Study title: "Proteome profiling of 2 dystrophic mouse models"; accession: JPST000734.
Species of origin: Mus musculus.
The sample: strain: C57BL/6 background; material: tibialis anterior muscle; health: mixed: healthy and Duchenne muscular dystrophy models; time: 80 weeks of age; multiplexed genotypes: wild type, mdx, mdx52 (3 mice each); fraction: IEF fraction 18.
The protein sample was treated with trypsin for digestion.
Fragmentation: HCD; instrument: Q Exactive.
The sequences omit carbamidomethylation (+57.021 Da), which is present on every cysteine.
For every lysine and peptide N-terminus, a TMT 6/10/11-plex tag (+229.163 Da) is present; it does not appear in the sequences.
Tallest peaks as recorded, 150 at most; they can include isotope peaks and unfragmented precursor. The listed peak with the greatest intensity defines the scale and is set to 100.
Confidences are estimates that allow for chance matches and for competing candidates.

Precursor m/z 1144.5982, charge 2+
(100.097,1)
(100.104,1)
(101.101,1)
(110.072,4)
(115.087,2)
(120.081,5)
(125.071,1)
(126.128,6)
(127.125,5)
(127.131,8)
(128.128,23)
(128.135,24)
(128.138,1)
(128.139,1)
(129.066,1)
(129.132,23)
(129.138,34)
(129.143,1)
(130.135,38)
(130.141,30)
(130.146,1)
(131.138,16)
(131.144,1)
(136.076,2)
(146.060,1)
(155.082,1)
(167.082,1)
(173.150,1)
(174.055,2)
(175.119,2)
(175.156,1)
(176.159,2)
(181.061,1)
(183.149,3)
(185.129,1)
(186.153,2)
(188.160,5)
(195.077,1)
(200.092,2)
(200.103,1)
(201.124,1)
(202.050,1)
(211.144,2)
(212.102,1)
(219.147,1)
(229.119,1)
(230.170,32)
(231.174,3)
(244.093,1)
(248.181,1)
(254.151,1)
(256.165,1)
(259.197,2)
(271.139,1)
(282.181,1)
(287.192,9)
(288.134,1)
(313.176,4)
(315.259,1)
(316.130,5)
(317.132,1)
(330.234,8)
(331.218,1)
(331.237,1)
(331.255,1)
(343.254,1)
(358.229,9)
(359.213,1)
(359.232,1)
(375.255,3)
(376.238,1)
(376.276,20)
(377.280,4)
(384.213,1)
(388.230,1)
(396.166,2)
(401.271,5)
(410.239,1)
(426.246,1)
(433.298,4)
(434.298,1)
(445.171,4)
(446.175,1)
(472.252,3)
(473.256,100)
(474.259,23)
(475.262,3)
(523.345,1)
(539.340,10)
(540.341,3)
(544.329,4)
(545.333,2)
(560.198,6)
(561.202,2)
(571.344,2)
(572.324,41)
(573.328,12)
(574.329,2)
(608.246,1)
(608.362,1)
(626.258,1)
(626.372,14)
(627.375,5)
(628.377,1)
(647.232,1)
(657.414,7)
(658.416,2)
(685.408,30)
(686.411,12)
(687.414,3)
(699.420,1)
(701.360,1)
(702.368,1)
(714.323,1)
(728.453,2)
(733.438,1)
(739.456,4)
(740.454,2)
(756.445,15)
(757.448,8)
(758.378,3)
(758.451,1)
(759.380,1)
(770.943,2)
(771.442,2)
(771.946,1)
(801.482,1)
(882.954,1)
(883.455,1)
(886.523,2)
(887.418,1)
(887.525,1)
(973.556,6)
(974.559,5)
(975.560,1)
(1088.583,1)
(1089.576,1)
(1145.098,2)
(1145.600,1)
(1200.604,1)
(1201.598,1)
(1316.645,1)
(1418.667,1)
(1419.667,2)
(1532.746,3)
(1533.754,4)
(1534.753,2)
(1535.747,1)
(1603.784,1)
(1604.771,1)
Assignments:
376.28 y1+
539.34 y2+
626.37 y3+
739.46 y4+
886.52 y5+
973.56 y6+
1088.58 y7+
1532.75 y10+
1603.78 y11+
287.19 b1+
358.23 b2+
473.26 b3+
572.32 b4+
685.41 b5+
756.45 b6+
1200.60 b9+
608.36 y3-H2O+
1418.67 y9-NH3+
259.20 a1+
330.23 a2+
544.33 a4+
657.41 a5+
728.45 a6+
185.13 internal LA
201.12 internal LS
282.18 internal LAP
288.13 internal PW[Dioxidation]-CO
316.13 internal PW[Dioxidation]
445.17 internal PW[Dioxidation]E
560.20 internal PW[Dioxidation]ED
647.23 internal PW[Dioxidation]EDS
120.08 F immonium
136.08 Y immonium
230.17 intact tag
126.13 tag reporter
127.13 tag reporter
127.13 tag reporter
128.13 tag reporter
128.14 tag reporter
128.14 tag reporter
128.14 tag reporter
129.13 tag reporter
129.14 tag reporter
129.14 tag reporter
130.14 tag reporter
130.14 tag reporter
130.15 tag reporter
131.14 tag reporter
131.14 tag reporter
231.17 intact tag isotope
317.13 internal PW[Dioxidation] isotope
331.24 a2+ isotope
359.23 b2+ isotope
377.28 y1+ isotope
446.18 internal PW[Dioxidation]E isotope
474.26 b3+ isotope
475.26 b3+ 2nd isotope
540.34 y2+ isotope
545.33 a4+ isotope
561.20 internal PW[Dioxidation]ED isotope
573.33 b4+ isotope
574.33 b4+ 2nd isotope
627.38 y3+ isotope
628.38 y3+ 2nd isotope
658.42 a5+ isotope
686.41 b5+ isotope
687.41 b5+ 2nd isotope
740.45 y4+ isotope
757.45 b6+ isotope
758.45 b6+ 2nd isotope
887.53 y5+ isotope
974.56 y6+ isotope
975.56 y6+ 2nd isotope
1201.60 b9+ isotope
1419.67 y9-NH3+ isotope
1533.75 y10+ isotope
1534.75 y10+ 2nd isotope
1535.75 y10+ 3rd isotope
Putative peptide: GADVLAPW[Dioxidation]EDSFLSYK
Confidence: high, 85%
Theoretical neutral mass: 2287.1778 Da
Precursor mass error: +1.8 ppm
Intensity explained: 88%
Cleavages seen: 13 of 15
Protein's organism: Mus musculus
Measured neutral mass: 2287.182 Da
Stretches of unproven order: P7-E9